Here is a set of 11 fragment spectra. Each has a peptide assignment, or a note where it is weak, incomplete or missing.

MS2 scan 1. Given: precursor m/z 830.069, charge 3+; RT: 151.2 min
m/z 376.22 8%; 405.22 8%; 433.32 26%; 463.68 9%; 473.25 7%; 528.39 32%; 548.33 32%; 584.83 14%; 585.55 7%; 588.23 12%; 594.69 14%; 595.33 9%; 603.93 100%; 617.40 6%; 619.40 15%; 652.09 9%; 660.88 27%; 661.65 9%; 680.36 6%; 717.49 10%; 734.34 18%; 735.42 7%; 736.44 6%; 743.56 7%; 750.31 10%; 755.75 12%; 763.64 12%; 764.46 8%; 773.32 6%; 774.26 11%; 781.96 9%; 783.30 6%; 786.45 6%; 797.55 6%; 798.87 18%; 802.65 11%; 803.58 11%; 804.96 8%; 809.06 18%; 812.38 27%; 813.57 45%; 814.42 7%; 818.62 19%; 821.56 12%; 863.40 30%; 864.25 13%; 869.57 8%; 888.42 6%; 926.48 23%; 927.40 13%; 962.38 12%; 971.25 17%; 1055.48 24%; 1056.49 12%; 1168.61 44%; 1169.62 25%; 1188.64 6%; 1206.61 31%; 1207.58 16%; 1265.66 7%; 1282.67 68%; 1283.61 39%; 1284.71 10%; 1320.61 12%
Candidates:
1) (+229.16)-YDATM(+15.99)VEINPM(+15.99)VEDADGK(+229.16) (firm, 99%)
Fragment assignments: y_1 (376.22), y_2 (433.32), y_3 (548.33), y_4 (619.40), y_5 (734.34), y_6 (863.40), y_9 (1206.61), y_9^2+ (603.93), y_10 (1320.61), y_10^2+ (660.88), y_11^2+ (717.49), y_12^2+ (781.96), b_4 (680.36), b_6 (926.48), b_7 (1055.48), b_7^2+ (528.39), b_8 (1168.61), b_9 (1282.67), b_12^2+ (813.57), b_15^2+ (971.25), y_9-18 (1188.64), b_9-17 (1265.66), y_5 isotope (735.42), y_6 isotope (864.25), b_6 isotope (927.40), b_7 isotope (1056.49), b_8 isotope (1169.62), y_9 isotope (1207.58), b_9 isotope (1283.61)

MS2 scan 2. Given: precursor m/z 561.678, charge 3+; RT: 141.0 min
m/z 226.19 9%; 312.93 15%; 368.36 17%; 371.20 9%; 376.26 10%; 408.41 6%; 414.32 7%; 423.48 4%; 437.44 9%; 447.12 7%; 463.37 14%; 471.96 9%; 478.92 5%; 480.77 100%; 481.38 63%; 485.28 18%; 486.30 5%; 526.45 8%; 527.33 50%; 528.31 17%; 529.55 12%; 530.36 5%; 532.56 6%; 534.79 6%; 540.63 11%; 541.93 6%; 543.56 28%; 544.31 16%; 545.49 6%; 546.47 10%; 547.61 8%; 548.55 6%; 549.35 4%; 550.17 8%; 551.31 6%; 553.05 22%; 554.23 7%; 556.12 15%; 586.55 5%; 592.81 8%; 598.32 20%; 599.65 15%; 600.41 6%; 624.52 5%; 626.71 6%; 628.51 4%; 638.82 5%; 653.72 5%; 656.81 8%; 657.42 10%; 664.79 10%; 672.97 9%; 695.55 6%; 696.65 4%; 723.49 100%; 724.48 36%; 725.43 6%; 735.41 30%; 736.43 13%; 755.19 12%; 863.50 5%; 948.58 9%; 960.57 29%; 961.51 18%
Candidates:
1) (+229.16)-ALLPVPQHLNPVR (firm, 99%)
Fragment assignments: y_3 (371.20), y_4 (485.28), y_5 (598.32), y_6 (735.41), y_6^2+ (368.36), y_7 (863.50), y_8 (960.57), y_8^2+ (480.77), b_2 (414.32), b_3 (527.33), b_4 (624.52), b_5 (723.49), b_7 (948.58), b_8^2+ (543.56), b_10^2+ (656.81), b_12^2+ (755.19), y_4 isotope (486.30), b_3 isotope (528.31), b_5 isotope (724.48), y_6 isotope (736.43), y_8 isotope (961.51)

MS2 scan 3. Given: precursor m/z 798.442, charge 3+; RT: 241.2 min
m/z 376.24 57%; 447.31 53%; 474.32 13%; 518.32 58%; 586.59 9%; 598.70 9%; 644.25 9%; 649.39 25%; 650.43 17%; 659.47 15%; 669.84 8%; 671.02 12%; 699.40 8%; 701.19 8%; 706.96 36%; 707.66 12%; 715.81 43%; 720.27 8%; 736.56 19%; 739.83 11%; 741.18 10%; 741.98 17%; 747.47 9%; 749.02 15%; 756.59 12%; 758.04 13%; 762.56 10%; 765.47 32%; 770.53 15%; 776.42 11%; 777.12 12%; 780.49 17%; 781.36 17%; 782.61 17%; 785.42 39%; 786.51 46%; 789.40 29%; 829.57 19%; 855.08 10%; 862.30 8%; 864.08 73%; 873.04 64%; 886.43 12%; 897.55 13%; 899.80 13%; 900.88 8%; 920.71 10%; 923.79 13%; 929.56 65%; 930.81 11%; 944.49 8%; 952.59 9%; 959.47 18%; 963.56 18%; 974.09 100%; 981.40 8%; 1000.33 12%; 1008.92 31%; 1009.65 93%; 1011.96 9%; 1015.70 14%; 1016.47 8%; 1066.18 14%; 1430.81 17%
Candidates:
1) (+229.16)-ALDLLMESNTIVQSMAAK(+229.16) (firm, 99%)
Fragment assignments: y_1 (376.24), y_2 (447.31), y_3 (518.32), y_4 (649.39), y_5 (736.56), y_7 (963.56), b_6 (886.43), b_7 (1015.70), b_10^2+ (659.47), b_11 (1430.81), b_11^2+ (715.81), b_12^2+ (765.47), b_13^2+ (829.57), b_14^2+ (873.04), b_16^2+ (974.09), b_17^2+ (1009.65), b_11-18^2+ (706.96), b_12-18^2+ (756.59), b_14-18^2+ (864.08), b_15-18^2+ (929.56)

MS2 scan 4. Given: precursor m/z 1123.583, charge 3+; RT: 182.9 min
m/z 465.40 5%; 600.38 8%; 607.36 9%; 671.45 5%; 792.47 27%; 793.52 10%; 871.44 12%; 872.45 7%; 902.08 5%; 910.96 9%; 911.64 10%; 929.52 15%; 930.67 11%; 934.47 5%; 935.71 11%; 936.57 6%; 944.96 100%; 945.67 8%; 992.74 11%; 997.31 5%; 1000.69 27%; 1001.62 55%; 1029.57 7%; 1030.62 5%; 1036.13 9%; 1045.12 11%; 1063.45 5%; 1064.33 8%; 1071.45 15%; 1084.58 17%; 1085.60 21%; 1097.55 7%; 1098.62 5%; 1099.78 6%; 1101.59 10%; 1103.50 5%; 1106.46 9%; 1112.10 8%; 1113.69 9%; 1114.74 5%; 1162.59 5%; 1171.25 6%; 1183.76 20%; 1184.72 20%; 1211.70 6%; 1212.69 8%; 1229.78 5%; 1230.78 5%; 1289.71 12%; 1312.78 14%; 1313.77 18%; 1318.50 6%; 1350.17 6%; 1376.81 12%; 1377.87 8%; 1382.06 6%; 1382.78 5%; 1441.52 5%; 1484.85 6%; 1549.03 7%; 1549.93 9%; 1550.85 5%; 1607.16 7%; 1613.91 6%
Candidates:
1) (+229.16)-ELQAGTSLSLFGDSYETQVIAHGQGSSK(+229.16) (good, 90%)
Fragment assignments: y_4 (607.36), y_6 (792.47), y_7 (929.52), y_7^2+ (465.40), y_8 (1000.69), y_9 (1113.69), y_15^2+ (910.96), y_17^2+ (997.31), y_24^2+ (1350.17), b_3 (600.38), b_4 (671.45), b_8 (1029.57), b_10 (1229.78), b_11 (1376.81), y_15-18^2+ (902.08), a_8 (1001.62), y_6 isotope (793.52), y_7 isotope (930.67), b_8 isotope (1030.62), y_9 isotope (1114.74), b_11 isotope (1377.87)

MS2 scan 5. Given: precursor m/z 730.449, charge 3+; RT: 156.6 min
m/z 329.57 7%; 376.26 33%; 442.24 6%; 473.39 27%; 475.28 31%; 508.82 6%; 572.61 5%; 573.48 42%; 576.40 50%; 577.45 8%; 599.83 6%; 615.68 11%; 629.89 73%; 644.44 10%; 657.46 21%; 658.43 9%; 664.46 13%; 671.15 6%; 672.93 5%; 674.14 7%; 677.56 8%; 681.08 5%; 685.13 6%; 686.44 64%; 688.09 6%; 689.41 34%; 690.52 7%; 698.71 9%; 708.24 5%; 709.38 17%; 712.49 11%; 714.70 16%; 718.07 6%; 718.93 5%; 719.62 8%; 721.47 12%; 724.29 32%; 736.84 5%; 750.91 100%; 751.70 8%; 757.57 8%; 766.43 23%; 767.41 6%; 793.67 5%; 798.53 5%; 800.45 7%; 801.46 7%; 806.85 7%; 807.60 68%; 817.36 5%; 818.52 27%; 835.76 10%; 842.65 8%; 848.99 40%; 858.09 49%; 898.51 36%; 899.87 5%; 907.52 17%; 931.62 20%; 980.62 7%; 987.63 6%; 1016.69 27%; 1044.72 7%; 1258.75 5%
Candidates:
1) (+229.16)-QK(+229.16)TEAELLELTVK(+229.16) (firm, 99%)
Fragment assignments: y_1 (376.26), y_2 (475.28), y_3 (576.40), y_4 (689.41), y_5 (818.52), y_6 (931.62), y_7 (1044.72), b_4^2+ (473.39), b_5 (1016.69), b_5^2+ (508.82), b_6^2+ (573.48), b_7 (1258.75), b_7^2+ (629.89), b_8^2+ (686.44), b_9^2+ (750.91), b_10^2+ (807.60), b_11^2+ (858.09), y_5-18 (800.45), y_5-17 (801.46), b_8-18^2+ (677.56), b_11-18^2+ (848.99), b_12-18^2+ (898.51), b_12^2+ or y_12-18^2+ (907.52), y_3 isotope (577.45), y_4 isotope (690.52)

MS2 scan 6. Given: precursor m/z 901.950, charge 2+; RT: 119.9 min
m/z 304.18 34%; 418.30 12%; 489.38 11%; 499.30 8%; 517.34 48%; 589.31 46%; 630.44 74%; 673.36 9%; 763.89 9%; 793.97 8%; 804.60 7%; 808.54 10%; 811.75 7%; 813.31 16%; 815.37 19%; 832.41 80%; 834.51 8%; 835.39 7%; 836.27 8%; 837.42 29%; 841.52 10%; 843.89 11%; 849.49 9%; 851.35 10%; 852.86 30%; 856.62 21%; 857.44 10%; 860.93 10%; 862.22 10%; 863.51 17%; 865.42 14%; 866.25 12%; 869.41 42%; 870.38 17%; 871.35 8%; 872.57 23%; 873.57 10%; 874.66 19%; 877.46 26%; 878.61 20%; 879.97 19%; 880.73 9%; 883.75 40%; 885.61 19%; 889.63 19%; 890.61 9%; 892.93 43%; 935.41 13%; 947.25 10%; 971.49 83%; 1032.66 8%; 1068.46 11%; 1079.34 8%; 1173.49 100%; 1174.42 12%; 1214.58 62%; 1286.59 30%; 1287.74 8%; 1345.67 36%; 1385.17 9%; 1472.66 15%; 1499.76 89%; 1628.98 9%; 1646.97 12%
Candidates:
1) (+229.16)-TSVLPEDQDVADER (firm, 99%)
Fragment assignments: y_2 (304.18), y_5 (589.31), y_7 (832.41), y_10 (1173.49), y_11 (1286.59), y_13 (1472.66), b_2 (418.30), b_3 (517.34), b_4 (630.44), b_6 (856.62), b_7 (971.49), b_9 (1214.58), b_12 (1499.76), y_7-17 (815.37), b_3-18 (499.30), a_3 (489.38), parent-18^2+ (892.93), b_6 isotope (857.44), y_10 isotope (1174.42), y_11 isotope (1287.74)

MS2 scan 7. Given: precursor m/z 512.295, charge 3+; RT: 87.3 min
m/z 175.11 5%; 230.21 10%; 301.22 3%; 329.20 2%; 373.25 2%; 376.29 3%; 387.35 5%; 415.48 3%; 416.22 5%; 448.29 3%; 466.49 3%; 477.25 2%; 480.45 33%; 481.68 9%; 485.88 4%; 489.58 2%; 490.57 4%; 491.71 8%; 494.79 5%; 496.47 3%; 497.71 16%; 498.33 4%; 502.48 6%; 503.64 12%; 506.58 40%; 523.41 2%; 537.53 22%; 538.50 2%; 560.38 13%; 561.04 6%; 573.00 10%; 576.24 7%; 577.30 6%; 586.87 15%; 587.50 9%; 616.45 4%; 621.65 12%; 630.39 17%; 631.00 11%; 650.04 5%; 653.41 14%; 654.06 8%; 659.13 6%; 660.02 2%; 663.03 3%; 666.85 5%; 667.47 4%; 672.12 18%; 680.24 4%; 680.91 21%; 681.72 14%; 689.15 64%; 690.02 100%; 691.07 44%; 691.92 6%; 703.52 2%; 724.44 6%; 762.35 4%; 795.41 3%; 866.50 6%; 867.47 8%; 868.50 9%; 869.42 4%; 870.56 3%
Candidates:
1) (+229.16)-WK(+229.16)GENVSTR (firm, 99%)
Fragment assignments: y_1 (175.11), y_5 (576.24), y_7 (762.35), y_8^2+ (560.38), b_1 (416.22), b_4^2+ (480.45), b_5^2+ (537.53), b_6^2+ (586.87), b_7^2+ (630.39), b_8^2+ (680.91), b_7-18^2+ (621.65), b_8-18^2+ (672.12), parent-18^3+ (506.58)

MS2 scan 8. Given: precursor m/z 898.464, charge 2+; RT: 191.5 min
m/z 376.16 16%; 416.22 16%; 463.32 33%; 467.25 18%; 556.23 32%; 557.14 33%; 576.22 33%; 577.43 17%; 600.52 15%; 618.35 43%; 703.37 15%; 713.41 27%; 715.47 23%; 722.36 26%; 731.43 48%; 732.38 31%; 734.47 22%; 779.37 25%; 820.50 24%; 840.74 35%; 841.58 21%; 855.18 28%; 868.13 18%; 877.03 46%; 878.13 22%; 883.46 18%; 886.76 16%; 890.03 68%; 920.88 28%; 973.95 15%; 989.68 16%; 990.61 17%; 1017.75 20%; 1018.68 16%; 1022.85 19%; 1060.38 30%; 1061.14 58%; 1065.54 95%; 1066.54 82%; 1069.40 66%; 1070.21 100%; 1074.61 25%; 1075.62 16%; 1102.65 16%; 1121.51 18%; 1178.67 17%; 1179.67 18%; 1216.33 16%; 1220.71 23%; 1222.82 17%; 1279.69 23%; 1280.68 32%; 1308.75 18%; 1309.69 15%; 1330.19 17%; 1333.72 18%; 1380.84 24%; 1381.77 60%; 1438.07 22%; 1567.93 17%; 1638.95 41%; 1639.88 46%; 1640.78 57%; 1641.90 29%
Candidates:
1) (+229.16)-WTTLPIC(+57.02)VEYER (firm, 99%)
Fragment assignments: y_3 (467.25), y_6 (855.18), y_8 (1065.54), y_9 (1178.67), y_10 (1279.69), y_11 (1380.84), b_1 (416.22), b_3 (618.35), b_4 (731.43), b_3-18 (600.52), b_4-18 (713.41), a_4 (703.37)

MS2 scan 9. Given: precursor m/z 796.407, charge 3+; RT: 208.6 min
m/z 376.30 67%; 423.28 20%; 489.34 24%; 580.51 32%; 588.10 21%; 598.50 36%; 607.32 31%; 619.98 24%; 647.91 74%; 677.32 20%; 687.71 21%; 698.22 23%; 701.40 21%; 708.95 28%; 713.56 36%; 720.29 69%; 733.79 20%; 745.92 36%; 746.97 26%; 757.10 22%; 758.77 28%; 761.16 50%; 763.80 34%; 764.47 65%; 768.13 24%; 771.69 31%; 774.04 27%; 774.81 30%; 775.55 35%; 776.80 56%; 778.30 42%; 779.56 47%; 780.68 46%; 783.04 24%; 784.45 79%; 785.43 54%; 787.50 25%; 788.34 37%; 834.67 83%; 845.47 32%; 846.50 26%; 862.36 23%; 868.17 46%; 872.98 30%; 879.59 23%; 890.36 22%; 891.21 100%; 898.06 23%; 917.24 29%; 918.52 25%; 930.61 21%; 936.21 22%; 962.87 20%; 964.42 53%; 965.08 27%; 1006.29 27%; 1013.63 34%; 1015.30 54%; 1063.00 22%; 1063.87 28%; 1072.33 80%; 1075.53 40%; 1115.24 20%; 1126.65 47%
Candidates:
1) (+229.16)-GLASYYEISVDDGPWEK(+229.16) (good, 90%)
Fragment assignments: y_1 (376.30), y_4 (788.34), y_5 (845.47), y_5^2+ (423.28), y_7 (1075.53), y_8^2+ (588.10), b_7 (1013.63), b_8 (1126.65), b_9^2+ (607.32), b_9-18^2+ (598.50), b_10-18^2+ (647.91)

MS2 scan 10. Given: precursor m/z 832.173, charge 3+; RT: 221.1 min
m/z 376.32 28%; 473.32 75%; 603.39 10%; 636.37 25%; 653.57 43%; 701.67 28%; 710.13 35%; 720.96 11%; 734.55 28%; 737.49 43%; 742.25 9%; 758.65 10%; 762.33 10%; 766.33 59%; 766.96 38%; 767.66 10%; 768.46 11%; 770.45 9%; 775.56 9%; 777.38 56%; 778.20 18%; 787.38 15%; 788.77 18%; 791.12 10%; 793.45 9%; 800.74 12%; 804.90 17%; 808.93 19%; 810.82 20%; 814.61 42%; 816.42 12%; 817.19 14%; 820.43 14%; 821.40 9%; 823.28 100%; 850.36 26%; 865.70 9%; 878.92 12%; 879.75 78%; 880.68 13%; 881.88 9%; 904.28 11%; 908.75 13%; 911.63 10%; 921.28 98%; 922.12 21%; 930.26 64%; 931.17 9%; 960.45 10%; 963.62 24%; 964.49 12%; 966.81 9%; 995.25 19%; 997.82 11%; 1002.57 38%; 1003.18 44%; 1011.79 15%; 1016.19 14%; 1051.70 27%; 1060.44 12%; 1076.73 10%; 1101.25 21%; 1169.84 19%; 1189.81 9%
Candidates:
1) (+229.16)-FVVK(+229.16)EEDLILLTYPK(+229.16) (fair, 75%)
2) (+229.16)-FVVK(+229.16)EEDLIILTYPK(+229.16) (speculative, 25%)
Fragment assignments for the first candidate: y_1 (376.32), y_2 (473.32), y_3 (636.37), y_4 (737.49), y_6 (963.62), y_7 (1076.73), y_8 (1189.81), b_7^2+ (653.57), b_8^2+ (710.13), b_9^2+ (766.33), b_10^2+ (823.28), b_11^2+ (879.75), b_12^2+ (930.26), b_13^2+ (1011.79), b_12-18^2+ (921.28), b_13-18^2+ (1002.57), y_6 isotope (964.49)

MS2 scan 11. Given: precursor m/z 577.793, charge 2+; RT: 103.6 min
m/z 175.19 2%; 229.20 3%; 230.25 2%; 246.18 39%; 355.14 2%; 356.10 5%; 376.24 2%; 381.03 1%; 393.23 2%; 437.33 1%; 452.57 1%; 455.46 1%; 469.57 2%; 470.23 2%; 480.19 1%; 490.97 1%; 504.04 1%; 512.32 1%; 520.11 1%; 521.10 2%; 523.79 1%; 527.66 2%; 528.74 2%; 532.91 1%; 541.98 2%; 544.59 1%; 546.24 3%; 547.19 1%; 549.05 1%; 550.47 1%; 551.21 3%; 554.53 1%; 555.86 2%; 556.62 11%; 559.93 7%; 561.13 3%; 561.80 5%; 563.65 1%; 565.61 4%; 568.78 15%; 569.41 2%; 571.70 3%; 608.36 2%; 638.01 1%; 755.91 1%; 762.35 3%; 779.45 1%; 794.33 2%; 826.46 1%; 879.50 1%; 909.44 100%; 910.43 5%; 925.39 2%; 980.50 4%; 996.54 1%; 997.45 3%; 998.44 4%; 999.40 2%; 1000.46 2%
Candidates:
1) (+229.16)-YSAGWDAR (firm, 99%)
Fragment assignments: y_1 (175.19), y_2 (246.18), y_7 (762.35), b_1 (393.23), b_3 (551.21), b_6 (909.44), b_7 (980.50), y_2-17 (229.20), parent-18^2+ (568.78), b_6 isotope (910.43)

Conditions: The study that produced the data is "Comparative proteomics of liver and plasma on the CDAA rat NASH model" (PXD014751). The sample analysed here came from Rattus norvegicus. Sample details: strain: Han Wistar (RjHan:WI); time: 12 weeks on diet; diet: CDAA and CSAA animals mixed in one TMT plex. The proteins underwent trypsin digestion. Note that the data were acquired on Orbitrap Fusion Lumos with CID fragmentation. Expect fragment mass errors of up to 0.5 m/z.